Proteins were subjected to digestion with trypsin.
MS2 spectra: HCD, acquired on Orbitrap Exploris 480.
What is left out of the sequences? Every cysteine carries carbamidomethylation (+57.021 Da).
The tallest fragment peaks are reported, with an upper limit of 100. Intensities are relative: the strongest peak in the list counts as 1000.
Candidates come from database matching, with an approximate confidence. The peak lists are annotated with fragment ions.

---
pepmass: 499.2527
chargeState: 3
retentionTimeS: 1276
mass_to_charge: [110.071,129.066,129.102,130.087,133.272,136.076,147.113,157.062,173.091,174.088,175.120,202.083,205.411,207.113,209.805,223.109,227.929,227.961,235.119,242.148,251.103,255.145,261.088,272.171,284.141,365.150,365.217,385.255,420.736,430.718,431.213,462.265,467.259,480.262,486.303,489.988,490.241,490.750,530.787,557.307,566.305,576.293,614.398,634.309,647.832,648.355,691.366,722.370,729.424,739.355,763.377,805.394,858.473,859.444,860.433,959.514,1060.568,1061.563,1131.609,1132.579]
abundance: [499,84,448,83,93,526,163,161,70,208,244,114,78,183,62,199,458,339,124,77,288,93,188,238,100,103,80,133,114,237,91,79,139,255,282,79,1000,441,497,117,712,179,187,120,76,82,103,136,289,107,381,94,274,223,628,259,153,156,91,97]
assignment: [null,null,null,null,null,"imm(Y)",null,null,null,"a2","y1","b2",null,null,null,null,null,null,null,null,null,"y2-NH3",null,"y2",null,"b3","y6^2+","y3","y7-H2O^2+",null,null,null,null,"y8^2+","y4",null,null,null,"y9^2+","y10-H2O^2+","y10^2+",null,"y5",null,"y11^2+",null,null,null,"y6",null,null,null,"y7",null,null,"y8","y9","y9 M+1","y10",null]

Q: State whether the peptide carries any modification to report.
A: Yes (deamidation on N8).

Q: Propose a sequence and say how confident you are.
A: NSYATTEN[Deamidated]KTLPR (0.99)

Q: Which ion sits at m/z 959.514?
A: The m/z 959.514 peak is y8, meaning the last 8 residues (TENKTLPR), charge 1+.